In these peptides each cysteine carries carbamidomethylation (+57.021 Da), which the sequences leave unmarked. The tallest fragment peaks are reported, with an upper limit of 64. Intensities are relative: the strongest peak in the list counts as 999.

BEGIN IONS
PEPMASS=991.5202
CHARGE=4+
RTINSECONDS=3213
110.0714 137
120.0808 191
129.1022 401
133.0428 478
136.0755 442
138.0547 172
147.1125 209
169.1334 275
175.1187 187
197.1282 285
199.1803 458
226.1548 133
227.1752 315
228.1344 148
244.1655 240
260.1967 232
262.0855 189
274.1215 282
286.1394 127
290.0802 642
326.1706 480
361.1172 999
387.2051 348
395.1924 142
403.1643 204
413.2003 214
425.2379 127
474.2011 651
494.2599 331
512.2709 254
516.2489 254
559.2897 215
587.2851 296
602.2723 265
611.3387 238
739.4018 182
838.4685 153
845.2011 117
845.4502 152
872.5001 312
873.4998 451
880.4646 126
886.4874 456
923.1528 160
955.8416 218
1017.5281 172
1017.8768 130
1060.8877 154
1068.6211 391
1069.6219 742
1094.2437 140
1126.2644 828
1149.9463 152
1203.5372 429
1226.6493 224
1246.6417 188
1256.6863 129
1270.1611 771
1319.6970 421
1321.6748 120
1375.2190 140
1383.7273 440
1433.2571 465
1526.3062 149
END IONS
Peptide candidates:
1. ILCEAPVESVVQVSGTVISRPAGQENPKMPTGEIEIK [0.90]
Precursor mass error: +0.6 ppm
Matched intensity: 58%
Protein: Aspartate--tRNA ligase, mitochondrial (DARS2, Q6PI48)
Location: 106-142
Peak annotations:
- 147.1125: y1
- 260.1967: y2
- 886.4874: y8
- 1017.5281: y9
- 1226.6493: y23^2
- 1270.1611: y24^2
- 1319.6970: y25^2
- 1383.7273: y26^2
- 1433.2571: y27^2
- 955.8416: y27^3
- 1526.3062: y29^2
- 1017.8768: y29^3
- 1060.8877: y30^3
- 1126.2644: y32^3
- 1149.9463: y33^3
- 227.1752: b2
- 387.2051: b3
- 516.2489: b4
- 587.2851: b5
- 129.1022: y1-18
- 1375.2190: y26-17^2
- 199.1803: a2
- 559.2897: a5
- 326.1706: int PVE
- 361.1172: int CEA
- 403.1643: int LCE
- 413.2003: int PVES
- 474.2011: int LCEA
- 512.2709: int PVESV
- 611.3387: int PVESVV
- 133.0428: Imm-C(cam)

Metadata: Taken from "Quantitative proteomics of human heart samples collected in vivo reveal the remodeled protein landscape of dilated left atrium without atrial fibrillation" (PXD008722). The analysed material came from Homo sapiens. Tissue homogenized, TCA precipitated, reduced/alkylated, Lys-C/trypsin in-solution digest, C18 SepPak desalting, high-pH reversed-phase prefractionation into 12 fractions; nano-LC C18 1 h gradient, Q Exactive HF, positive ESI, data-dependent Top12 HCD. Conditions of this sample: material: right atrium biopsy; clinical group: mitral valve regurgitation; fraction: 4. The protease used was trypsin. For these spectra the fragmentation method was HCD.